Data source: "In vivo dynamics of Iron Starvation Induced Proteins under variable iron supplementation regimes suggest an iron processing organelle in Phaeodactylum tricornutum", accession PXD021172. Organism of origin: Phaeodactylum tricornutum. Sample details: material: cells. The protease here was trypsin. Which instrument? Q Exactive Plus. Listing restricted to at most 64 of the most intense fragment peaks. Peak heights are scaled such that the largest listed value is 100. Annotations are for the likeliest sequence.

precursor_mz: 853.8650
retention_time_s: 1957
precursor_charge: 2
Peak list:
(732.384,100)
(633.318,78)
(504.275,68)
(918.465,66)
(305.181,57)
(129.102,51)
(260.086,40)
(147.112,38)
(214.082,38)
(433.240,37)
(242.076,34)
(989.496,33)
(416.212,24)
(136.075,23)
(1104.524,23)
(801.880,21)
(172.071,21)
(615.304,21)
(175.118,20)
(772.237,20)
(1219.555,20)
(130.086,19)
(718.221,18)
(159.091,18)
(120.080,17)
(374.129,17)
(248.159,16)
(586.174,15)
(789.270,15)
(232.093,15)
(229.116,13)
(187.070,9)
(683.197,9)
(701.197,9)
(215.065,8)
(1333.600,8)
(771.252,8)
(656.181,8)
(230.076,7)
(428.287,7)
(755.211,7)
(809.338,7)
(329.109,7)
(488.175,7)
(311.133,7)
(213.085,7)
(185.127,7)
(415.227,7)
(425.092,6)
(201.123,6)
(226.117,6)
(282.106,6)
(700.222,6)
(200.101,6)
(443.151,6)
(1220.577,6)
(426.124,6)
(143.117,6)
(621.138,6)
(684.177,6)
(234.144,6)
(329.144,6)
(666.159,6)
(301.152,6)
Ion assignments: 129.102 -> y1-H2O | 130.086 -> y1-NH3 | 147.112 -> y1 | 159.091 -> immonium W | 187.070 -> internal DA | 200.101 -> internal AQ | 201.123 -> internal VE-CO | 229.116 -> internal VE | 230.076 -> internal DN | 232.093 -> a2 | 242.076 -> b2-H2O | 248.159 -> y2 | 260.086 -> b2 | 305.181 -> y3 | 311.133 -> internal EAQ-H2O | 329.144 -> internal EAQ | 374.129 -> b3 | 415.227 -> y4-H2O | 416.212 -> y4-NH3 | 433.240 -> y4 | 488.175 -> b4 | 504.275 -> y5 | 586.174 -> b5-NH3 | 615.304 -> y6-H2O | 633.318 -> y6 | 700.222 -> b6-H2O | 701.197 -> b6-NH3 | 718.221 -> b6 | 732.384 -> y7 | 771.252 -> b7-H2O | 772.237 -> b7-NH3 | 789.270 -> b7 | 918.465 -> y8 | 989.496 -> y9 | 1104.524 -> y10 | 1219.555 -> y11 | 1333.600 -> y12
Candidate: (+57.02)-SDNNDDAWVEAQGTK
Match confidence: tentative
Other possibilities: SD(+57.02)NNDDAWVEAQGTK [speculative]
The peaks do not settle the modification site.